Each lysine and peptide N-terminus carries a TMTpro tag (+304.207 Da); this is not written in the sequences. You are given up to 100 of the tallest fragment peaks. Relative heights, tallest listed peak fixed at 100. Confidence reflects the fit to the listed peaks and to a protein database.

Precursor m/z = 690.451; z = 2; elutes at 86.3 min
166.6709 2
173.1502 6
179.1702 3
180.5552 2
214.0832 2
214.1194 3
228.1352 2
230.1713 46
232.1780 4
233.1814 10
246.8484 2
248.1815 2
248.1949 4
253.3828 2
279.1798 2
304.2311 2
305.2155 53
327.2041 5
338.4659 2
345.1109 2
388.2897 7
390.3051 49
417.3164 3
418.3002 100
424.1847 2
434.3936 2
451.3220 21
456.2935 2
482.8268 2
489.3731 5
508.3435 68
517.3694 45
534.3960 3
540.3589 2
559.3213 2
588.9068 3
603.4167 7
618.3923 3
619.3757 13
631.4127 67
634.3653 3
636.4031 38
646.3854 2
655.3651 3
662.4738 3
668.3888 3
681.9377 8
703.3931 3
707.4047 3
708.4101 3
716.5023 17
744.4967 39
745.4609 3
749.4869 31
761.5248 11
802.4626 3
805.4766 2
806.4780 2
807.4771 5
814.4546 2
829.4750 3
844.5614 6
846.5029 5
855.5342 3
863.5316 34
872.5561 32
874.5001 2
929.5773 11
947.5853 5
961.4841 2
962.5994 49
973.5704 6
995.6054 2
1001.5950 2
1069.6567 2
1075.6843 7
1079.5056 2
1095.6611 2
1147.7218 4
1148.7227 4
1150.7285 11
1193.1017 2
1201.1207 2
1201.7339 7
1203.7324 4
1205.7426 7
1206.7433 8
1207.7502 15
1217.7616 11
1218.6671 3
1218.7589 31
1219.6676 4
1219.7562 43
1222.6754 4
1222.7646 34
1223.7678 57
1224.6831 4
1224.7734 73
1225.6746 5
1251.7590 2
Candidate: IVNLQGK
ID confidence: confident
Alternatives: none in contention
Mods: only the fixed ones
Chemical formula: C50[13C]14H112N12[15N]4O16
Monoisotopic mass: 1378.8793 Da
Intensity explained: 57%
Bonds covered: 6 of 6
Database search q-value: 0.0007
Protein match: Mitogen-activated protein kinase kinase kinase kinase 5 (Map4k5, Q8BPM2)
Species: Mus musculus
Measured neutral mass: 1378.887 Da
Residues whose order the peaks leave open: none
Peak annotations: VN internal 214.1194; NL internal 228.1352; whole tag 305.2155; VNL internal 327.2041; a1 390.3051; b1 418.3002; y1 451.3220; a2 489.3731; y2 508.3435; b2 517.3694; a3 603.4167; y3-H2O 618.3923; y3-NH3 619.3757; b3 631.4127; y3 636.4031; precursor-NH3++ 681.9377; a4 716.5023; b4 744.4967; y4 749.4869; a5 844.5614; y5-NH3 846.5029; b5-NH3 855.5342; y5 863.5316; b5 872.5561; b6 929.5773; y6 962.5994

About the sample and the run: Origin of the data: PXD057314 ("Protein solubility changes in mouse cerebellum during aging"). Sample species: Mus musculus. Recorded for this sample: run type: fraction series; material: cerebellum; fraction: 30. Protease used: trypsin. Precursors were fragmented using HCD; instrument: Orbitrap Exploris 480.